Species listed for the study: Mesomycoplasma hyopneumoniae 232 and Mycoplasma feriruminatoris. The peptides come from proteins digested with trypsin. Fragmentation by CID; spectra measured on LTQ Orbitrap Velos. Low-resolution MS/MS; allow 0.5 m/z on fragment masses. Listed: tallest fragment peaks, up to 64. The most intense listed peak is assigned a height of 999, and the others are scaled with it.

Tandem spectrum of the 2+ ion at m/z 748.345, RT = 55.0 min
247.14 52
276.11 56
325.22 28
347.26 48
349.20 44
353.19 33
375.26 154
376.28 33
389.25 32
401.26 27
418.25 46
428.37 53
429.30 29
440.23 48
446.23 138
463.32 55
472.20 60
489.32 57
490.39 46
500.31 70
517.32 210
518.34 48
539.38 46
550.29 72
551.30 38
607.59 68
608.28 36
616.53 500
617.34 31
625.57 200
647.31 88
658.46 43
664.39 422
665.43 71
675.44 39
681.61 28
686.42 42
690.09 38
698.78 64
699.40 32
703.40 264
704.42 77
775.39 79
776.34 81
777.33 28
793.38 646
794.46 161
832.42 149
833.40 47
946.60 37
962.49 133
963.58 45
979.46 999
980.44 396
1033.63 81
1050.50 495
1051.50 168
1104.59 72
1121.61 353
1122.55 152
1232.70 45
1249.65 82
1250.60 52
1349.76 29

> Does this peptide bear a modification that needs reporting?
No modifications to list.

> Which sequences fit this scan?
VFQAAWENSNSDK, very strong

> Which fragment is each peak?
349.20 -> y3, 463.32 -> y4, 550.29 -> y5, 664.39 -> y6, 793.38 -> y7, 979.46 -> y8, 1050.50 -> y9, 1121.61 -> y10, 1249.65 -> y11, 625.57 -> y11++, 247.14 -> b2, 375.26 -> b3, 517.32 -> b5, 703.40 -> b6, 832.42 -> b7, 946.60 -> b8, 1033.63 -> b9, 1349.76 -> b12, 647.31 -> y6-NH3, 775.39 -> y7-H2O, 776.34 -> y7-NH3, 962.49 -> y8-NH3, 1104.59 -> y10-NH3, 616.53 -> y11-H2O++, 428.37 -> b4-H2O, 500.31 -> b5-NH3, 686.42 -> b6-NH3, 347.26 -> a3, 418.25 -> a4, 489.32 -> a5, 675.44 -> a6, 446.23 -> b4 or y4-NH3, 376.28 -> b3 iso1, 518.34 -> b5 iso1, 665.43 -> y6 iso1, 704.42 -> b6 iso1, 777.33 -> y7-NH3 iso1, 794.46 -> y7 iso1, 833.40 -> b7 iso1, 963.58 -> y8-NH3 iso1, 980.44 -> y8 iso1, 1051.50 -> y9 iso1, 1122.55 -> y10 iso1, 1250.60 -> y11 iso1

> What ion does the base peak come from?
The m/z 979.46 peak is y8, meaning the last 8 residues (WENSNSDK), charge 1+.